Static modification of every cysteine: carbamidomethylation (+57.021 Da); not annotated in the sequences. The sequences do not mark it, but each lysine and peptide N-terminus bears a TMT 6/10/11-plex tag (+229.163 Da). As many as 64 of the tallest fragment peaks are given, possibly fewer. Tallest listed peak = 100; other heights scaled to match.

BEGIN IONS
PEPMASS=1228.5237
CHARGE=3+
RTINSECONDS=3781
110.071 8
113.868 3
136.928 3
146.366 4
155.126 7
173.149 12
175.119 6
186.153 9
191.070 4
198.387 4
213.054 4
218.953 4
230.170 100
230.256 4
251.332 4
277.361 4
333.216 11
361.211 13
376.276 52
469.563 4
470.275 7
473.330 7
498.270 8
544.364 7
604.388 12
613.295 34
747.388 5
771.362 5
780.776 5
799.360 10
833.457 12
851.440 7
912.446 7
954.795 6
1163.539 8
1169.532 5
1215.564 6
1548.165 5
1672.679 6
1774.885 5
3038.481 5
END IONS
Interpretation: MHDGELEEQEEDDEKS[Phospho]DS[Phospho]EGGDLDK, probability 0.90
Molecular formula: C135[13C]12H232N33[15N]3O67P2S
Theoretical neutral mass: 3682.5363 Da
Precursor error: +3.5 ppm
Matched intensity: 65%
Bond coverage: 8 of 24
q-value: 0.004
From protein: Midasin (MDN1, Q9NU22)
Organism: Homo sapiens
Measured neutral mass: 3682.549 Da
Peak identities: 110.071 [imm H], 230.170 [cleaved tag], 333.216 [a1], 361.211 [b1], 376.276 [y1], 470.275 [a2], 498.270 [b2], 604.388 [y3], 613.295 [b3], 771.362 [a5], 799.360 [b5], 833.457 [y6], 912.446 [b6]

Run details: The sample under study is from Homo sapiens. Recorded for this sample: strain: HuCCT1; material: biliary tract cancer cells; extract: IMAC phosphopeptide enrichment. Protease for the digest: trypsin. Acquisition instrument: Q Exactive.